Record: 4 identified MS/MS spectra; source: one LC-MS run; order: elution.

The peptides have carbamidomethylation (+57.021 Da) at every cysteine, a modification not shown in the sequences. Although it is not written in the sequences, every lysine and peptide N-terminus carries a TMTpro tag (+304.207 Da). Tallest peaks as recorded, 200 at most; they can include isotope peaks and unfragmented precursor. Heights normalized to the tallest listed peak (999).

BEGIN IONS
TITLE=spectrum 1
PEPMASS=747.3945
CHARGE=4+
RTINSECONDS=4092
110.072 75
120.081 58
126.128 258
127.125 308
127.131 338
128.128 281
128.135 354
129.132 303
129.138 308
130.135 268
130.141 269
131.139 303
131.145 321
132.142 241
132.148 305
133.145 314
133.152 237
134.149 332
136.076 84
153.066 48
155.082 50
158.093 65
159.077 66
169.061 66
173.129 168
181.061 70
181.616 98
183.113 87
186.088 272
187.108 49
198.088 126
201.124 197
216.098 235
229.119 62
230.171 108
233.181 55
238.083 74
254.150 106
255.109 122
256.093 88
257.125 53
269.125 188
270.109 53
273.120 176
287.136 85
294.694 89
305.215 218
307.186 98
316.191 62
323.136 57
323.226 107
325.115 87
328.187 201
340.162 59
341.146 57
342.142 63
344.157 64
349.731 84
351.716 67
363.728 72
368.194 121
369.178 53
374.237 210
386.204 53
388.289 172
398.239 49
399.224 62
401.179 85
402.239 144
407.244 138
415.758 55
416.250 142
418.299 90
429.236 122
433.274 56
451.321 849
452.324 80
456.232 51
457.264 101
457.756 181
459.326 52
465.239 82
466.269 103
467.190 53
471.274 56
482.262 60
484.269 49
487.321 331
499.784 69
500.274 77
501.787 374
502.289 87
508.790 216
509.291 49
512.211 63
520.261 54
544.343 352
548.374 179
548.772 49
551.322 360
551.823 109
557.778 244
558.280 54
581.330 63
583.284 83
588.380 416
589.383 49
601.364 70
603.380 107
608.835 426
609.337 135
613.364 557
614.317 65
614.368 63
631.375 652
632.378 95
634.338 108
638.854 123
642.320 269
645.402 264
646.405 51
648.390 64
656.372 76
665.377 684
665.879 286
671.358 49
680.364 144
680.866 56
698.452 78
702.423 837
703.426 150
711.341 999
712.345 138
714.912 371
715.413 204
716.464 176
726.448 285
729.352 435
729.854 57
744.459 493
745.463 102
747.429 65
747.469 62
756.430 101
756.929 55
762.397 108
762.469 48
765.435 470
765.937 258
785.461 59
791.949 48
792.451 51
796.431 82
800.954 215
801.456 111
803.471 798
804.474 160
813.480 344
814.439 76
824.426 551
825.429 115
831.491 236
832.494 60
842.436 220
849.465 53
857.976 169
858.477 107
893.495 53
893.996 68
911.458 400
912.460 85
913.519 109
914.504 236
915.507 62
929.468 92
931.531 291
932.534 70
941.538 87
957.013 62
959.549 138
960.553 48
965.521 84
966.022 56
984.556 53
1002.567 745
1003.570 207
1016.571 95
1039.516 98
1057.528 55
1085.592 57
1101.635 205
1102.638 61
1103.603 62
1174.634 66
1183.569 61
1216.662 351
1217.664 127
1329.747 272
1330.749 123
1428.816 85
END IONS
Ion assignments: y1 +K 451.321, y2 +H 588.380, y2++ 294.694, y3 +G 645.402, y4 +G 702.423, y4++ 351.716, y5 +T 803.471, y5++ 402.239, y6 +Q 931.531, y6++ 466.269, y7 +A 1002.567, y7++ 501.787, y8 +V 1101.635, y8++ 551.322, y9 +D 1216.662, y9++ 608.835, y10 +L 1329.747, y10++ 665.377, y11 +V 1428.816, y11++ 714.912, y12++ +T 765.435, y13++ +A 800.954, y14++ +N 857.976, y15++ +A 893.495, y17++ +GS 965.521, b3 +S(ph)LG 642.320, b4 +S 729.352, b5 +L 842.436, b6 +S 929.468, b7 +Q 1057.528, y5-H2O 785.461, y6-H2O 913.519, y6-NH3 914.504, y6-H2O++ 457.264, y6-NH3++ 457.756, y7-H2O 984.556, y10-H2O++ 656.372, y12-H2O++ 756.430, y13-H2O++ 791.949, y14-NH3++ 849.465, y17-NH3++ 957.013, b2-H3PO4 487.321, b3-H3PO4 544.343, b4-H3PO4 631.375, b4-H2O 711.341, b5-H3PO4 744.459, b5-H2O 824.426, b6-H3PO4 831.491, b6-H2O 911.458, b7-H3PO4 959.549, b7-H2O 1039.516, b8-H3PO4 1016.571, b9-H3PO4 1103.603, b9-H2O 1183.569, b10-H3PO4 1174.634, a5 814.439, internal QG-CO 158.093, internal SA 159.077, internal SL-CO 173.129, internal SL-H2O 183.113, internal QG 186.088, internal SQ-H2O 198.088, internal SL 201.124, internal SQ 216.098, internal LD 229.119, internal SQG-H2O 255.109, internal ANA 257.125, internal NAT-H2O 269.125, internal SQG 273.120, internal NAT 287.136, internal VLD 328.187, internal QGSA 344.157, internal LSQG 386.204, internal LDVA 399.224, internal TVLD 429.236, H immonium 110.072, intact tag 305.215, tag reporter 126.128, tag reporter 127.125, tag reporter 127.131, tag reporter 128.128, tag reporter 128.135, tag reporter 129.132, tag reporter 129.138, tag reporter 130.135, tag reporter 130.141, tag reporter 131.139, tag reporter 131.145, tag reporter 132.142, tag reporter 132.148, tag reporter 133.145, tag reporter 133.152, tag reporter 134.149, y1 iso1 452.324, y7++ iso1 502.289, y8++ iso1 551.823, y2 iso1 589.383, y9++ iso1 609.337, b4-H3PO4 iso1 632.378, y3 iso1 646.405, y10++ iso1 665.879, y4 iso1 703.426, b4-H2O iso1 712.345, y11++ iso1 715.413, b5-H3PO4 iso1 745.463, y12-H2O++ iso1 756.929, y12++ iso1 765.937, y13-H2O++ iso1 792.451, y13++ iso1 801.456, y5 iso1 804.474, b5-H2O iso1 825.429, b6-H3PO4 iso1 832.494, y14++ iso1 858.477, y15++ iso1 893.996, b6-H2O iso1 912.460, y6-NH3 iso1 915.507, y6 iso1 932.534, b7-H3PO4 iso1 960.553, y17++ iso1 966.022, y7 iso1 1003.570, y8 iso1 1102.638, y9 iso1 1217.664, y10 iso1 1330.749
Proposed peptide: S(ph)LGSLSQGSANATVLDVAQTGGHK [very strong]
Molecular formula: C111[13C]14H211N32[15N]4O45P
Error: +2.4 ppm
Bond coverage: 20 of 23
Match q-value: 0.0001
Order not shown by the fragments: S1-G3, G8-S9

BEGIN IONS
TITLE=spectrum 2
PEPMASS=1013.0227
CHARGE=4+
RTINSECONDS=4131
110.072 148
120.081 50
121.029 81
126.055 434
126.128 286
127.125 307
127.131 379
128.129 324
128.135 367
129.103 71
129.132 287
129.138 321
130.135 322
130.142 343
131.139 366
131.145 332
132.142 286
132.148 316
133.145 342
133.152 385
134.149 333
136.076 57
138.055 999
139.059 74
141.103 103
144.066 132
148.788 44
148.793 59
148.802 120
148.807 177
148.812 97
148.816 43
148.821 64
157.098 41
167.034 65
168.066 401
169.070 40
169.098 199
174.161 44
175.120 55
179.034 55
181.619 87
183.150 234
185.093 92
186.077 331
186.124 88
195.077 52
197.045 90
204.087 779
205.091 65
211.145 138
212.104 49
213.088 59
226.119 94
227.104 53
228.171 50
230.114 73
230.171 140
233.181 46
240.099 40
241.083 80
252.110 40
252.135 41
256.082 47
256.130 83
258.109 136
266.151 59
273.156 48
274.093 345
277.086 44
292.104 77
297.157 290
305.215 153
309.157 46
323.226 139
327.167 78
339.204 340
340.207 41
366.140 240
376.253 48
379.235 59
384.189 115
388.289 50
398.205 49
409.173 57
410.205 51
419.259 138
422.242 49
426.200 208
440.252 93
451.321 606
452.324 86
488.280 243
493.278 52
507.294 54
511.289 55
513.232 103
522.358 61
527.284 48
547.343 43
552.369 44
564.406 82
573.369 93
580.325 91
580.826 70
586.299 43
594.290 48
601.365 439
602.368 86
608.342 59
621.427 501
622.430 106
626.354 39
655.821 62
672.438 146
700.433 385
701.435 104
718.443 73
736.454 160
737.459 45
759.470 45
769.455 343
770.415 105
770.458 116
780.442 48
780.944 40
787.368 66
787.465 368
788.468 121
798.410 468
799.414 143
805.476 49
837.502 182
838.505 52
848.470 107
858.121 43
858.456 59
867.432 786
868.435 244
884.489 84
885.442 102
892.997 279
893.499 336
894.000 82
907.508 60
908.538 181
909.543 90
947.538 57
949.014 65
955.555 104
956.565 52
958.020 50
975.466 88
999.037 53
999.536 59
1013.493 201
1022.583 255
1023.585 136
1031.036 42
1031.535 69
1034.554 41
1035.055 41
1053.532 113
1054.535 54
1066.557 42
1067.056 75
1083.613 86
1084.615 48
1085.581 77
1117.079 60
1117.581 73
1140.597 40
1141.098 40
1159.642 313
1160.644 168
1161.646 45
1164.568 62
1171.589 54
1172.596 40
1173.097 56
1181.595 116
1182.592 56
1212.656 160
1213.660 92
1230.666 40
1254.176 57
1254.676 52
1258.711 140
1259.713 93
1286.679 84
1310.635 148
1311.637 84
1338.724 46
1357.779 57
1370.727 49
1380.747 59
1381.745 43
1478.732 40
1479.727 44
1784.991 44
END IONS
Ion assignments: y1 +K 451.321, y2 +I 564.406, y3 +G 621.427, y4 +D 736.454, y5 +T 837.502, y6 +A 908.538, y7 +N 1022.583, y8 +H 1159.642, y8++ 580.325, y9 +V 1258.711, y10 +V 1357.779, y12++ +TT 780.442, y14 +PQ 1784.991, y14++ 892.997, y16++ +M(ox)E 1031.036, y17++ +A 1066.557, y18++ +T 1117.079, b1 +N 419.259, b4 +S(ph)LV 798.410, b5 +S 885.442, b7 +PA 1053.532, b8 +Q 1181.595, b9 +E 1310.635, b11 +PA 1478.732, y4-H2O 718.443, y14-NH3++ 884.489, y15-NH3++ 949.014, y16-CH4SO++ 999.037, y17-CH4SO++ 1034.554, b2-H3PO4 488.280, b3-H3PO4 601.365, b4-H3PO4 700.433, b5-H3PO4 787.465, b5-H2O 867.432, b7-H3PO4 955.555, b8-H3PO4 1083.613, b8-NH3 1164.568, b9-H3PO4 1212.656, b11-H3PO4 1380.747, a4 770.415, internal PA-CO 141.103, internal SP-CO 157.098, internal PA 169.098, internal PL-CO 183.150, internal SP 185.093, internal PL 211.145, internal QT-H2O 212.104, internal PQ 226.119, internal EP 227.104, internal QT 230.114, internal QE-H2O 240.099, internal HN 252.110, internal SPA 256.130, internal QE 258.109, internal PAP 266.151, internal M(ox)E 277.086, internal PAQ 297.157, internal PQT-H2O 309.157, internal PQT 327.167, internal PLQ 339.204, internal PAPL 379.235, internal SPAQ 384.189, internal PAQE 426.200, internal PLQT 440.252, internal PAPLQ 507.294, internal PLQTA 511.289, internal PQTTV 527.284, internal PAQEPA 594.290, internal PAPLQT 608.342, internal PQTTVV 626.354, H immonium 110.072, intact tag 305.215, tag reporter 126.128, tag reporter 127.125, tag reporter 127.131, tag reporter 128.129, tag reporter 128.135, tag reporter 129.132, tag reporter 129.138, tag reporter 130.135, tag reporter 130.142, tag reporter 131.139, tag reporter 131.145, tag reporter 132.142, tag reporter 132.148, tag reporter 133.145, tag reporter 133.152, tag reporter 134.149, internal PLQ iso1 340.207, y1 iso1 452.324, y8++ iso1 580.826, b3-H3PO4 iso1 602.368, y3 iso1 622.430, b4-H3PO4 iso1 701.435, y4 iso1 737.459, y12++ iso1 780.944, b5-H3PO4 iso1 788.468, b4 iso1 799.414, y5 iso1 838.505, b5-H2O iso1 868.435, y14++ iso1 893.499, y14++ iso2 894.000, y6 iso1 909.543, b7-H3PO4 iso1 956.565, y16-CH4SO++ iso1 999.536, y7 iso1 1023.585, y16++ iso1 1031.535, y17-CH4SO++ iso1 1035.055, b7 iso1 1054.535, y17++ iso1 1067.056, b8-H3PO4 iso1 1084.615, y18++ iso1 1117.581, y8 iso1 1160.644, y8 iso2 1161.646, b8 iso1 1182.592, b9-H3PO4 iso1 1213.660, y9 iso1 1259.713, b9 iso1 1311.637, b11-H3PO4 iso1 1381.745, b11 iso1 1479.727
Proposed peptide: NS(ph)LVSPAQEPAPLQTAM(ox)EPQTTVVHNATDGIK [very strong]
Molecular formula: C159[13C]14H285N42[15N]4O60PS
Error: +3.5 ppm
Bond coverage: 22 of 31
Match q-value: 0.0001
Order not shown by the fragments: S2-V4, P6-A7, P10-A11, P12-Q14, M17-E18, P19-Q20

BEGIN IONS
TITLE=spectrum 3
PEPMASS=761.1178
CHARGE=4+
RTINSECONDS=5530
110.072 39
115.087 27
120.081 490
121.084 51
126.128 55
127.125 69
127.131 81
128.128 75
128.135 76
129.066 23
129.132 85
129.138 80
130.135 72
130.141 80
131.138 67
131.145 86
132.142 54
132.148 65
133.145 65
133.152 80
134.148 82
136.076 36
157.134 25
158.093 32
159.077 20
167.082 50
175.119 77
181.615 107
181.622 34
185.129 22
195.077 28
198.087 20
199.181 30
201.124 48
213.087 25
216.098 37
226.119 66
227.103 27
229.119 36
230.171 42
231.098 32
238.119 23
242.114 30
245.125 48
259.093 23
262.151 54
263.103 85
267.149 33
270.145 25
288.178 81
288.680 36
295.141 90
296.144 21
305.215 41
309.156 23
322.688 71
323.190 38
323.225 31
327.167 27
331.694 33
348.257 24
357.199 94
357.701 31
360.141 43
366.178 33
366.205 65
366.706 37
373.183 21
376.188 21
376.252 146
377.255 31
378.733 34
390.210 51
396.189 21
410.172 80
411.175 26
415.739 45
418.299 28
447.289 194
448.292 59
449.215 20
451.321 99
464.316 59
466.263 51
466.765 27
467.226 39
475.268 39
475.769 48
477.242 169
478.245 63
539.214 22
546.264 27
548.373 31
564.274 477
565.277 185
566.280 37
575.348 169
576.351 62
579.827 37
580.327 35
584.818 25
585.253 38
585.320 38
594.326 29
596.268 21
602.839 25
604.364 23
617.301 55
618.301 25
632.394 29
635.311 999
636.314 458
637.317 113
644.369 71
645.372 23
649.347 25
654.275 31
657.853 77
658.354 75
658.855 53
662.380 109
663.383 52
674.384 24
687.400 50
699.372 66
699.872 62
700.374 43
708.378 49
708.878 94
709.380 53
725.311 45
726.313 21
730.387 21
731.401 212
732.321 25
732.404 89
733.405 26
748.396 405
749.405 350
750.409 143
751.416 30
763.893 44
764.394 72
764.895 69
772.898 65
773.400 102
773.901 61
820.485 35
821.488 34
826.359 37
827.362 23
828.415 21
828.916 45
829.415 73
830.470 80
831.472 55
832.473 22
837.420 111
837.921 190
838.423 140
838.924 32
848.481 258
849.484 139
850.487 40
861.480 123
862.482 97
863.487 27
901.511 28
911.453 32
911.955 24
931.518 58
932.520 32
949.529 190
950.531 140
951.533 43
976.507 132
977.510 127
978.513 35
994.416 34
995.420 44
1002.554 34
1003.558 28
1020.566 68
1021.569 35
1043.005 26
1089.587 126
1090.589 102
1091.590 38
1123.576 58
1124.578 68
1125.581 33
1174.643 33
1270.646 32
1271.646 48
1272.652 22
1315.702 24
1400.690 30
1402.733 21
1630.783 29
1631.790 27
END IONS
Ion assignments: y1 +R 175.119, y2 +S 262.151, y3 +Q 390.210, y4 +S 477.242, y5 +S 564.274, y6 +A 635.311, y7 +I 748.396, y8 +L 861.480, y9 +D 976.507, y10 +F 1123.576, y11 +F 1270.646, b1 +A 376.252, b2 +A 447.289, b3 +Q 575.348, b4 +S 662.380, b6 +SV 848.481, b7 +T 949.529, b8 +A 1020.566, y1-NH3 158.093, y2-NH3 245.125, y3-NH3 373.183, y5-H2O 546.264, y6-H2O 617.301, y6-H2O++ 309.156, y7-H2O 730.387, b4-H2O 644.369, b5-H2O 731.401, b6-H2O 830.470, b7-H2O 931.518, b8-H2O 1002.554, b9-H3PO4 1089.587, a1 348.257, a6 820.485, internal IA-CO 157.134, internal AS 159.077, internal IA 185.129, internal QS-H2O 198.087, internal VT 201.124, internal TE-H2O 213.087, internal QS 216.098, internal PQ 226.119, internal DL 229.119, internal TE 231.098, internal EE 259.093, internal FD 263.103, internal PQT 327.167, internal TEE 360.141, internal FDL 376.188, internal FFD 410.172, internal EFFD 539.214, internal PQTEE 585.253, internal PQTEEF 732.321, F immonium 120.081, intact tag 305.215, tag reporter 126.128, tag reporter 127.125, tag reporter 127.131, tag reporter 128.128, tag reporter 128.135, tag reporter 129.132, tag reporter 129.138, tag reporter 130.135, tag reporter 130.141, tag reporter 131.138, tag reporter 131.145, tag reporter 132.142, tag reporter 132.148, tag reporter 133.145, tag reporter 133.152, tag reporter 134.148, F immonium iso1 121.084, b1 iso1 377.255, internal FFD iso1 411.175, b2 iso1 448.292, y4 iso1 478.245, y5 iso1 565.277, y5 iso2 566.280, b3 iso1 576.351, y6-H2O iso1 618.301, y6 iso1 636.314, y6 iso2 637.317, b4-H2O iso1 645.372, b4 iso1 663.383, b5-H2O iso1 732.404, b5-H2O iso2 733.405, y7 iso1 749.405, y7 iso2 750.409, y7 iso3 751.416, a6 iso1 821.488, b6-H2O iso1 831.472, b6-H2O iso2 832.473, b6 iso1 849.484, b6 iso2 850.487, y8 iso1 862.482, y8 iso2 863.487, b7-H2O iso1 932.520, b7 iso1 950.531, b7 iso2 951.533, y9 iso1 977.510, y9 iso2 978.513, b8-H2O iso1 1003.558, b8 iso1 1021.569, b9-H3PO4 iso1 1090.589, b9-H3PO4 iso2 1091.590, y10 iso1 1124.578, y10 iso2 1125.581, y11 iso1 1271.646, y11 iso2 1272.652
Proposed peptide: AAQSSVTAS(ph)PQTEEFFDLIASSQSR [very strong]
Molecular formula: C121[13C]7H203N32[15N]2O49P
Error: +2.3 ppm
Bond coverage: 18 of 24
Order not shown by the fragments: S5-V6, S9-E14

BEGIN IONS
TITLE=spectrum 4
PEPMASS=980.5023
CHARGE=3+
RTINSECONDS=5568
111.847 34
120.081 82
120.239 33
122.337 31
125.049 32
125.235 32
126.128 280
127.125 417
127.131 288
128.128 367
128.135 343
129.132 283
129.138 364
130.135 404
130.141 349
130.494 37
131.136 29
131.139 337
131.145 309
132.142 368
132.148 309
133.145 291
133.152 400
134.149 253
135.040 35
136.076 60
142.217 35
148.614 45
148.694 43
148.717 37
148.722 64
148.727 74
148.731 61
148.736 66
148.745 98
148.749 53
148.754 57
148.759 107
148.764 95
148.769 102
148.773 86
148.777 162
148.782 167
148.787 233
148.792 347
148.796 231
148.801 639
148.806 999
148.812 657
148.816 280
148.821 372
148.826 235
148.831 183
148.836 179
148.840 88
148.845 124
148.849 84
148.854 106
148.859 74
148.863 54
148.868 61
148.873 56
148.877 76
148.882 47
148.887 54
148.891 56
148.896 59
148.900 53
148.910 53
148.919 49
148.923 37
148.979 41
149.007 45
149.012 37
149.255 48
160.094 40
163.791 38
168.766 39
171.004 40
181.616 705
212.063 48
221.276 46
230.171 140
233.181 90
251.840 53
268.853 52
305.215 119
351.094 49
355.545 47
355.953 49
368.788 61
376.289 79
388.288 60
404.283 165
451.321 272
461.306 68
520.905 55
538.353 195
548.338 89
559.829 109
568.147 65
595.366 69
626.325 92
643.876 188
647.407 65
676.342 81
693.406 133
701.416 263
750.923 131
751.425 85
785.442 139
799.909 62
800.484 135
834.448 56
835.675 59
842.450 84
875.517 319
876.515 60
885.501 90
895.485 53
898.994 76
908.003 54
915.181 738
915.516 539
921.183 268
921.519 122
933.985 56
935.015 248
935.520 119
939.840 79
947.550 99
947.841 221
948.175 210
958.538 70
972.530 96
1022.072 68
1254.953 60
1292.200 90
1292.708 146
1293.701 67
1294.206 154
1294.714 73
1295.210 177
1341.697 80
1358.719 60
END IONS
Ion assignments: y1 +K 451.321, y2 +S 538.353, y3 +Y 701.416, y4 +V 800.484, y5 +F 947.550, b1 +V 404.283, b2 +G 461.306, b3 +S 548.338, b4 +V 647.407, b6 +LD 875.517, b8++ +SR 559.829, b12++ 799.909, y9-H3PO4 1358.719, b10-H3PO4++ 643.876, b11-H3PO4++ 693.406, b12-H3PO4++ 750.923, a1 376.289, parent-H3PO4+++ 947.841, F immonium 120.081, Y immonium 136.076, intact tag 305.215, tag reporter 126.128, tag reporter 127.125, tag reporter 127.131, tag reporter 128.128, tag reporter 128.135, tag reporter 129.132, tag reporter 129.138, tag reporter 130.135, tag reporter 130.141, tag reporter 131.136, tag reporter 131.139, tag reporter 131.145, tag reporter 132.142, tag reporter 132.148, tag reporter 133.145, tag reporter 133.152, tag reporter 134.149, b12-H3PO4++ iso1 751.425, b6 iso1 876.515, parent-H3PO4+++ iso1 948.175
Proposed peptide: VGSVLDSRVS(ph)VDS(ph)NLFVYSK [strong] or VGSVLDS(ph)RVSVDS(ph)NLFVYSK [very weak]
The doubt is over which residue is modified.
Molecular formula: C112[13C]14H207N27[15N]4O44P2
Error: +3.8 ppm
Bond coverage: 12 of 19
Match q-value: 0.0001
Order not shown by the fragments: L5-D6, S7-R8, V9-D12, S13-L15

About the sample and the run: Source species: Mus musculus. Substantia nigra lysed in urea/SDS EPPS buffer, reduced, alkylated, SP3 cleanup, Lys-C/trypsin digestion, TMTpro labelling and pooling; Fe-NTA phosphopeptide enrichment, flow-through for total proteome with basic reversed-phase fractionation; Orbitrap Fusion Lumos/Eclipse LC-MS/MS. Sample conditions: strain: C57BL/6J; material: substantia nigra; extract: phosphopeptide enrichment (Fe-NTA); method: TMTpro multiplex, Orbitrap LC-MS/MS; mixed conditions: alpha-synuclein monomer or preformed fibril injection, normoxia (21% oxygen) or hypoxia (11% oxygen). Digestion: trypsin. The fragmentation method was HCD.